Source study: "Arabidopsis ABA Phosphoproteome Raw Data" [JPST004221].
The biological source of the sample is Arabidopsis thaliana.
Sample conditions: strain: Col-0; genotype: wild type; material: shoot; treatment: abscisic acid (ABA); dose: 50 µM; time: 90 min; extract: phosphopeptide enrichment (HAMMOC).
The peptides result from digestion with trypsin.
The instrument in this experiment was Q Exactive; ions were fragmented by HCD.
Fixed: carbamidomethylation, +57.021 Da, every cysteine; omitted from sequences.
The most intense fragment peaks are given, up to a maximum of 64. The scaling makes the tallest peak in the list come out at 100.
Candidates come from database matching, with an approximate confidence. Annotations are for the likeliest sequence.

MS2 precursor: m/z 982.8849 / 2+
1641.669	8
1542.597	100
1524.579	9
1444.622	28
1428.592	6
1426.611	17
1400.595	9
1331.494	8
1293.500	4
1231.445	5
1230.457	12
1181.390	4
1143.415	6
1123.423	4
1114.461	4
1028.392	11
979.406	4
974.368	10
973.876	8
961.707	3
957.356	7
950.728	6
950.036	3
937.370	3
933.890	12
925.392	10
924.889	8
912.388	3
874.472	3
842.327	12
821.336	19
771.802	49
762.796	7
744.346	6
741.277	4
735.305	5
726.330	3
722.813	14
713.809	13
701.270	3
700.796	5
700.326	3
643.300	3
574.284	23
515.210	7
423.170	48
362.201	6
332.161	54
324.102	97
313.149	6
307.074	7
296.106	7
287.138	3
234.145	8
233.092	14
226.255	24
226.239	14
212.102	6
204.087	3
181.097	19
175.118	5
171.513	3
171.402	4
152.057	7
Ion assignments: 234.145 is y2, 362.201 is y3, 574.284 is y5, 741.277 is y6, 842.327 is y7, 957.356 is y8, 1028.392 is y9, 1143.415 is y10, 1230.457 is y11, 1331.494 is y12, 1542.597 is y14, 771.802 is y14++, 1641.669 is y15, 821.336 is y15++, 324.102 is b2, 423.170 is b3, 735.305 is b6, 937.370 is b8, 1123.423 is b10, 643.300 is y6-H3PO4, 744.346 is y7-H3PO4, 1444.622 is y14-H3PO4, 1524.579 is y14-H2O, 722.813 is y14-H3PO4++, 762.796 is y14-H2O++, 1293.500 is b12-H3PO4, 296.106 is a2, 933.890 is precursor-H3PO4++, 973.876 is precursor-H2O++, 974.368 is precursor-NH3++, 212.102 is internal-PN, 313.149 is internal-PNT, 515.210 is internal-PNTSD
Top candidate: YCVPNTSDADTS[Phospho]PDQSK
Assignment confidence: almost certain, 98%
Modifications: phosphorylation on S12 | Chemical formula: C76H118N21O36PS | Calculated monoisotopic mass: 1963.7507 Da | Precursor error: +2.3 ppm | Intensity explained: 67% | Bonds covered: 12 of 16 | Residues the ladder does not order: Y1-C2, P4-N5, P13-D14, S16-K17